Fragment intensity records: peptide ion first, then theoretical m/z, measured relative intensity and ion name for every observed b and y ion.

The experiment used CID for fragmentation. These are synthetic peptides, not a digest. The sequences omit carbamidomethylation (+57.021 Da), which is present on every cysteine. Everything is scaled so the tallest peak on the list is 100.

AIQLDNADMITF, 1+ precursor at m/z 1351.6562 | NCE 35
655.341 / 3% b(6)
726.378 / 6% b(7)
811.365 / 2% y(7)
841.405 / 7% b(8)
926.392 / 1% y(8)
972.445 / 30% b(9)
1039.476 / 2% y(9)
1085.530 / 100% b(10)
1167.535 / 4% y(10)
1186.577 / 40% b(11)

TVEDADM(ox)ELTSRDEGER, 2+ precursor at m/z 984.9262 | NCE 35
304.162 / 2% y(2)
330.166 / 1% b(3)
361.183 / 23% y(3)
445.193 / 2% b(4)
490.226 / 75% y(4)
516.230 / 5% b(5)
531.762 / 9% y(9) 2+
596.284 / 4% y(10) 2+
605.253 / 10% y(5)
631.257 / 5% b(6)
669.801 / 100% y(11) 2+
682.804 / 4% b(12) 2+
727.315 / 5% y(12) 2+
740.317 / 5% b(13) 2+
761.354 / 2% y(6)
762.833 / 86% y(13) 2+
778.292 / 4% b(7)
804.838 / 5% b(14) 2+
820.347 / 28% y(14) 2+
848.386 / 4% y(7)
884.868 / 5% y(15) 2+
897.870 / 1% b(16) 2+
907.335 / 7% b(8)
934.402 / 6% y(16) 2+
949.433 / 9% y(8)
1020.419 / 2% b(9)
1062.517 / 10% y(9)
1191.560 / 2% y(10)
1338.595 / 3% y(11)
1364.600 / 2% b(12)
1479.627 / 40% b(13)
1608.669 / 12% b(14)
1665.691 / 3% b(15)
1794.733 / 7% b(16)

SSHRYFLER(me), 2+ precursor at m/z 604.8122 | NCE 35
189.135 / 36% y(1)
234.619 / 1% b(4) 2+
312.130 / 5% b(3)
318.177 / 5% y(2)
389.685 / 7% b(6) 2+
431.261 / 8% y(3)
446.227 / 13% b(7) 2+
449.251 / 8% y(6) 2+
468.231 / 15% b(4)
510.749 / 20% b(8) 2+
517.780 / 24% y(7) 2+
561.296 / 19% y(8) 2+
578.330 / 25% y(4)
631.295 / 4% b(5)
741.393 / 51% y(5)
778.363 / 14% b(6)
891.447 / 22% b(7)
897.494 / 1% y(6)
1020.490 / 100% b(8)

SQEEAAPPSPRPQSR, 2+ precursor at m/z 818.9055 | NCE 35
262.151 / 3% y(2)
345.140 / 5% b(3)
414.228 / 3% y(7) 2+
474.183 / 7% b(4)
487.262 / 54% y(4)
511.281 / 71% y(9) 2+
545.220 / 8% b(5)
546.799 / 26% y(10) 2+
582.318 / 100% y(11) 2+
616.257 / 8% b(6)
646.839 / 97% y(12) 2+
711.360 / 13% y(13) 2+
740.416 / 15% y(6)
775.390 / 7% y(14) 2+
810.363 / 100% b(8)
827.448 / 3% y(7)
897.395 / 5% b(9)
924.501 / 5% y(8)
1021.554 / 31% y(9)
1092.591 / 5% y(10)
1150.549 / 28% b(11)
1163.628 / 2% y(11)
1375.660 / 3% b(13)
1462.692 / 13% b(14)

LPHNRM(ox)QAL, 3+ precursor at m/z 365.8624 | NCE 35
132.102 / 7% y(1)
203.139 / 2% y(2)
443.222 / 1% y(7) 2+
447.224 / 7% b(7) 2+
482.743 / 100% b(8) 2+
491.748 / 34% y(8) 2+

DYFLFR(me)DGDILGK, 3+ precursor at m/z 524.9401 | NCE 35
279.098 / 22% b(2)
317.218 / 1% y(3)
426.166 / 13% b(3)
428.721 / 12% b(6) 2+
430.302 / 5% y(4)
444.251 / 6% y(8) 2+
486.235 / 3% b(7) 2+
514.745 / 1% b(8) 2+
517.785 / 33% y(9) 2+
539.250 / 4% b(4)
574.327 / 52% y(10) 2+
602.351 / 1% y(6)
628.801 / 1% b(10) 2+
647.861 / 100% y(11) 2+
685.343 / 1% b(11) 2+
686.318 / 1% b(5)
717.378 / 8% y(7)

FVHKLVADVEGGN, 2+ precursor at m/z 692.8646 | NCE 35
247.144 / 5% b(2)
376.146 / 12% y(4)
384.203 / 14% b(3)
475.215 / 14% y(5)
505.295 / 3% b(9) 2+
512.298 / 11% b(4)
569.796 / 100% y(11) 2+
590.242 / 22% y(6)
598.327 / 18% b(11) 2+
619.330 / 6% y(12) 2+
625.382 / 20% b(5)
626.838 / 44% b(12) 2+
661.279 / 63% y(7)
724.450 / 72% b(6)
760.347 / 17% y(8)
795.488 / 37% b(7)
873.431 / 5% y(9)
910.515 / 33% b(8)
1001.526 / 13% y(10)
1009.583 / 41% b(9)
1138.625 / 21% b(10)
1195.647 / 2% b(11)
1252.668 / 3% b(12)

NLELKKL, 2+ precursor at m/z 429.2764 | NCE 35
132.102 / 6% y(1)
228.134 / 42% b(2)
260.197 / 19% y(2)
315.713 / 3% y(5) 2+
357.177 / 21% b(3)
363.729 / 15% b(6) 2+
372.255 / 65% y(6) 2+
388.292 / 12% y(3)
470.261 / 10% b(4)
501.376 / 35% y(4)
598.356 / 3% b(5)
630.419 / 100% y(5)
726.451 / 16% b(6)
743.503 / 4% y(6)

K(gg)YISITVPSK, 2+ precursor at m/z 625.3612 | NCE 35
234.145 / 6% y(2)
331.198 / 100% y(3)
360.208 / 1% b(5) 2+
366.219 / 1% y(7) 2+
406.208 / 23% b(2)
430.266 / 13% y(4)
504.292 / 1% y(9) 2+
519.293 / 44% b(3)
531.314 / 25% y(5)
606.325 / 7% b(4)
644.398 / 10% y(6)
719.409 / 20% b(5)
731.430 / 53% y(7)
820.456 / 11% b(6)
844.514 / 56% y(8)
919.525 / 88% b(7)
1007.577 / 4% y(9)
1016.578 / 2% b(8)
1103.609 / 2% b(9)

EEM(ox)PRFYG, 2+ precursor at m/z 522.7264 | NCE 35
239.103 / 15% y(2)
259.092 / 3% b(2)
386.171 / 5% y(3)
393.684 / 18% y(6) 2+
406.128 / 6% b(3)
458.205 / 2% y(7) 2+
485.210 / 15% b(7) 2+
542.272 / 3% y(4)
639.325 / 100% y(5)
659.282 / 1% b(5)
786.360 / 8% y(6)
806.350 / 2% b(6)

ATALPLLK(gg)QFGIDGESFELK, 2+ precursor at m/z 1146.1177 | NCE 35
357.213 / 1% b(4)
536.308 / 2% y(4)
567.350 / 5% b(6)
623.340 / 10% y(5)
680.434 / 4% b(7)
741.919 / 3% b(13) 2+
752.383 / 4% y(6)
806.404 / 2% y(13) 2+
809.404 / 31% y(7)
862.946 / 3% y(14) 2+
922.572 / 17% b(8)
924.431 / 24% y(8)
968.015 / 100% y(16) 2+
1016.523 / 1% b(18) 2+
1024.557 / 15% y(17) 2+
1037.515 / 11% y(9)
1050.631 / 11% b(9)
1060.075 / 5% y(18) 2+
1073.065 / 2% b(19) 2+
1094.536 / 41% y(10)
1110.599 / 6% y(19) 2+
1197.699 / 13% b(10)
1241.605 / 33% y(11)
1254.720 / 4% b(11)
1367.805 / 11% b(12)
1369.663 / 20% y(12)
1482.832 / 13% b(13)
1611.801 / 29% y(13)
1668.896 / 8% b(15)
1724.885 / 7% y(14)
1755.928 / 1% b(16)
1837.969 / 4% y(15)
1902.996 / 3% b(17)
1935.022 / 23% y(16)

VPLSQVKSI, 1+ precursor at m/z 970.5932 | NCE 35
310.213 / 2% b(3)
347.229 / 4% y(3)
397.245 / 3% b(4)
446.297 / 4% y(4)
525.303 / 60% b(5)
574.356 / 3% y(5)
624.372 / 100% b(6)
661.388 / 19% y(6)
752.466 / 88% b(7)
774.472 / 4% y(7)
839.499 / 43% b(8)
871.525 / 11% y(8)